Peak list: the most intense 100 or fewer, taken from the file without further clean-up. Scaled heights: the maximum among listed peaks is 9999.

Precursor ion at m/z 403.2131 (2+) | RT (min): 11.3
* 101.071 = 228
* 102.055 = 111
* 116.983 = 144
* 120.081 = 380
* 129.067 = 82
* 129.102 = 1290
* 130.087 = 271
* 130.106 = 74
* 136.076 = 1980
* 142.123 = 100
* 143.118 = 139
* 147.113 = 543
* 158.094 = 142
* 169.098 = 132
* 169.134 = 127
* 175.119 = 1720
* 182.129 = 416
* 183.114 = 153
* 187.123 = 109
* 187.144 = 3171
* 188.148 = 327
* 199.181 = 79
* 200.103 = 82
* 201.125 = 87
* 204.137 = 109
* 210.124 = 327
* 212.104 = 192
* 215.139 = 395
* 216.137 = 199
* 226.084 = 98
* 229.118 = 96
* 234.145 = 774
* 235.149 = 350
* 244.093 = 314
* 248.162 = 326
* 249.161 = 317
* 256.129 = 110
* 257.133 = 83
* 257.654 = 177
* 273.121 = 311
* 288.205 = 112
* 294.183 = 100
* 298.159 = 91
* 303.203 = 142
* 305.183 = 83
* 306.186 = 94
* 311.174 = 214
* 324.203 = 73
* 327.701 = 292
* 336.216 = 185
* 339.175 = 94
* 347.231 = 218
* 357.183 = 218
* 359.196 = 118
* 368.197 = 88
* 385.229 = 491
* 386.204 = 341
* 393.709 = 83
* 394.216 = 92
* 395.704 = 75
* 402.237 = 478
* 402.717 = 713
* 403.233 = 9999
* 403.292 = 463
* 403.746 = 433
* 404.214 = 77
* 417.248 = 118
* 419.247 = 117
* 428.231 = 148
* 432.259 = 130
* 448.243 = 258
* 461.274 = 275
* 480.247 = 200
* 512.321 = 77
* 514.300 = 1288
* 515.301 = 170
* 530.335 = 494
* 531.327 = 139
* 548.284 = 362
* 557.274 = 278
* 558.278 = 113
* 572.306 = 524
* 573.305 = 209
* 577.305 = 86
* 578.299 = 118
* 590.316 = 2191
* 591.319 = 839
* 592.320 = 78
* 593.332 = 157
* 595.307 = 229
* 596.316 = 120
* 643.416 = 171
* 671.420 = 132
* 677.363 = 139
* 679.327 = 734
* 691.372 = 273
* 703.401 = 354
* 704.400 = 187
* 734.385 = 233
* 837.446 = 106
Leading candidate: AGYPNVGK
Est. probability: 0.95
Elemental formula: C36H56N10O11
Theoretical neutral mass: 804.4130 Da
Intensity explained: 16%
Cleavages seen: 7 of 7
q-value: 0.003
Protein match: ATP/GTP-binding site motif A (P-loop):Small GTP-binding protein domain (MMP0901, Q6LYT6)
Position in protein: 179-186
Protein's organism: Methanococcus maripaludis
Observed mass: 804.412 Da
Peptide ends: one end was not made by the enzyme
Assigned peaks: 147.113: y1, 204.137: y2, 303.203: y3, 417.248: y4, 514.300: y5, 257.654: y5^2, 677.363: y6, 734.385: y7, 129.067: b2, 129.102: y1-H2O, 130.087: y1-NH3, 101.071: a2, 136.076: immonium Y, 130.106: y1-H2O+i, 515.301: y5+i

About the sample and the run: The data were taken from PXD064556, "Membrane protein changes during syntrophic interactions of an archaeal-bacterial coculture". Species listed for the study: Nitratidesulfovibrio vulgaris str. Hildenborough and Methanococcus maripaludis S2. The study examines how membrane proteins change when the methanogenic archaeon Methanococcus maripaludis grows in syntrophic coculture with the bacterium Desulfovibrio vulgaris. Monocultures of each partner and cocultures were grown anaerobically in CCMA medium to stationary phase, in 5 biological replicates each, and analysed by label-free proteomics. Digestion enzyme: trypsin. Setup: Orbitrap Exploris 480, HCD.